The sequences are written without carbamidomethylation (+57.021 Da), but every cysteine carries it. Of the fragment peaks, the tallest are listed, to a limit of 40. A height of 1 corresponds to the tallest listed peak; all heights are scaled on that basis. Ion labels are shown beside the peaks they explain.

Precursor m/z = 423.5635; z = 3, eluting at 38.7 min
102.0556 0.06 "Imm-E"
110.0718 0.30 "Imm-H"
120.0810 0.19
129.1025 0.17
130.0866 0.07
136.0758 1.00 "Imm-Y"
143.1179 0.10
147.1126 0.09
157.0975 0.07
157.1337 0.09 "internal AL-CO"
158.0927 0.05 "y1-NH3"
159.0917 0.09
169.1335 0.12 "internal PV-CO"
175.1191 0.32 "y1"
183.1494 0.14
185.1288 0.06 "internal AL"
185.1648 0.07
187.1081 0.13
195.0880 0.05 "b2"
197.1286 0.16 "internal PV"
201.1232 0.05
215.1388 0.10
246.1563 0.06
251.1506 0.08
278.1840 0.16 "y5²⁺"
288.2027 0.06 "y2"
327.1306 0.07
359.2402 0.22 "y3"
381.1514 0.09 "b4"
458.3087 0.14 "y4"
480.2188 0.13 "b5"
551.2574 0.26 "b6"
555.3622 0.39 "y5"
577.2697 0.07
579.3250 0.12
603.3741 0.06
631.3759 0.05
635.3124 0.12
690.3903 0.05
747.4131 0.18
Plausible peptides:
#1 HGGEVAYPVALR, probability 99%
Precursor error: +1.1 ppm; Protein match: Non-ribosomal peptide synthetase (MXAN_2796, Q1D8L0); Location: 470-481; Species: Myxococcus xanthus; Neutral mass: 1267.669 Da

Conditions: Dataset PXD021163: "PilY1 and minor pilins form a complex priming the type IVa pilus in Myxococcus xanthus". Sample origin: Myxococcus xanthus DK 1622. Sample details: strain: DK1622 derivative. Proteolysis was carried out with trypsin. MS used: Q Exactive.